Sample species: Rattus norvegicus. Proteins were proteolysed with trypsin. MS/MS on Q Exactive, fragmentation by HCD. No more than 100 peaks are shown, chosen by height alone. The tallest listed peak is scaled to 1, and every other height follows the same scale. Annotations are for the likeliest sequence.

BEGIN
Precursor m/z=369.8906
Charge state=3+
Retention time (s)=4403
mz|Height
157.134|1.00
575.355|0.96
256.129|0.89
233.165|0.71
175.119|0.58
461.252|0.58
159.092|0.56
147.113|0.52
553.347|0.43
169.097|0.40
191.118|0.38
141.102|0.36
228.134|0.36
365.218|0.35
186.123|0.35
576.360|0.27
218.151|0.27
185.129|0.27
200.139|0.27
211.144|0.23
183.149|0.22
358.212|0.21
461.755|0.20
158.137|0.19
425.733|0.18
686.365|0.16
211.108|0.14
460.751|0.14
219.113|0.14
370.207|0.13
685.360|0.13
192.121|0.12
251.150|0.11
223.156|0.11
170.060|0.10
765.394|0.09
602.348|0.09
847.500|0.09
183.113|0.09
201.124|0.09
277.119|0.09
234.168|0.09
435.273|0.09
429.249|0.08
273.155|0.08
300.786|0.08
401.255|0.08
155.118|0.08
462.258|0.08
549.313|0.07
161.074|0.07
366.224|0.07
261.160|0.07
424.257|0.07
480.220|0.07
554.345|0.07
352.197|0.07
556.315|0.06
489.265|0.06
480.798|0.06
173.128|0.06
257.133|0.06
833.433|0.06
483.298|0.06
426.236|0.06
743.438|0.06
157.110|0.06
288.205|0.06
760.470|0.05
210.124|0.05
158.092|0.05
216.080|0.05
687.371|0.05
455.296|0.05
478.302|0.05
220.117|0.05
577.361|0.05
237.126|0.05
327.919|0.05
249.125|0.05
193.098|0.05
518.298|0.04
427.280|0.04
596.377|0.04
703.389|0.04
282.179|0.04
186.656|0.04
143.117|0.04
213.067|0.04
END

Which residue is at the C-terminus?
K (lysine).

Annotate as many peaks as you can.
147.113 is y1 +K; 218.151 is y2 +A; 365.218 is y3 +F; 183.113 is y3++; 478.302 is y4 +I; 575.355 is y5 +P; 760.470 is y6 +K[Carbamidomethyl]; 847.500 is y7 +S; 424.257 is y7++; 480.798 is y8++ +L; 261.160 is b2 +FL; 743.438 is b6; 200.139 is y2-H2O; 201.124 is y2-NH3; 233.165 is a2; 352.197 is internal SK[Carbamidomethyl]P-H2O; 358.212 is internal PIF; 370.207 is internal SK[Carbamidomethyl]P; 429.249 is internal PIFA; 234.168 is a2 M+1; 366.224 is y3 M+1; 576.360 is y5 M+1; 577.361 is y5 M+2

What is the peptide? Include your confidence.
FLSK[Carbamidomethyl]PIFAK, probability 0.90

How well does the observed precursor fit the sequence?
Calc. m/z 369.8902, error +1.0 ppm.

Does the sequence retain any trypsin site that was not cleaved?
Zero missed sites.